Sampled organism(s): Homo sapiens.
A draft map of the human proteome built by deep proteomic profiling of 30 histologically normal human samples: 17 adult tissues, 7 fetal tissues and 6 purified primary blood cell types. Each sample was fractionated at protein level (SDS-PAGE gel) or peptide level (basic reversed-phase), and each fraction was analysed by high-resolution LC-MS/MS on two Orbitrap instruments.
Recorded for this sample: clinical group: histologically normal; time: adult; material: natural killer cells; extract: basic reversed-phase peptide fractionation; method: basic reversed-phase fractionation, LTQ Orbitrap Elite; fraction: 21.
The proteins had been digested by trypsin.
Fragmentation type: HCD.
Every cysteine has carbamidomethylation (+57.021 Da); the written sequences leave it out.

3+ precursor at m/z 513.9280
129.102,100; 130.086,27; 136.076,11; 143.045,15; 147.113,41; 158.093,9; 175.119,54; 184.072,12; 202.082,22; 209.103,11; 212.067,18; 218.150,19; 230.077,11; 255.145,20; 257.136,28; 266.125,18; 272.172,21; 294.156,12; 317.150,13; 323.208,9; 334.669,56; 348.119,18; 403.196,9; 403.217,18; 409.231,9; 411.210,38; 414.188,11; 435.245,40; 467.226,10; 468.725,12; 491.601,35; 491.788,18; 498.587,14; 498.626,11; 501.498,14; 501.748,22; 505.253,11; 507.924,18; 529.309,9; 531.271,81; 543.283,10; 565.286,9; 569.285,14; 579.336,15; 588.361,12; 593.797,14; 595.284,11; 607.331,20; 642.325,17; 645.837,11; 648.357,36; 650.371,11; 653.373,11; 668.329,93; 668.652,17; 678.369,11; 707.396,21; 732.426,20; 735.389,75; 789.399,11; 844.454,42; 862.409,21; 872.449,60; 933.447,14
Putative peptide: [Carbamyl]-GRPGPVAGHHQMPR, secure
Formula: C64H102N26O17S | Calculated mass: 1538.7637 Da | Intensity explained: 55% | Cleavages seen: 11 of 13 | Source protein: Protein transport protein Sec31A (SEC31A, O94979) | Measured neutral mass: 1538.762 Da
Peak annotations:
158.093 → y(1)-NH3
175.119 → y(1)
255.145 → y(2)-NH3
257.136 → b(2)
266.125 → internal-HQ
272.172 → y(2)
334.669 → y(5)²⁺
403.196 → y(6)²⁺
403.217 → y(3)
411.210 → b(4)
467.226 → y(8)²⁺
505.253 → b(10)²⁺
507.924 → parent-H2O³⁺
531.271 → y(4)
565.286 → y(10)²⁺
569.285 → b(11)²⁺
579.336 → a(6)
593.797 → y(11)²⁺
607.331 → b(6)
642.325 → y(12)²⁺
650.371 → a(7)
668.329 → y(5)
678.369 → b(7)
707.396 → a(8)
735.389 → b(8)
844.454 → a(9)
862.409 → y(7)
872.449 → b(9)
933.447 → y(8)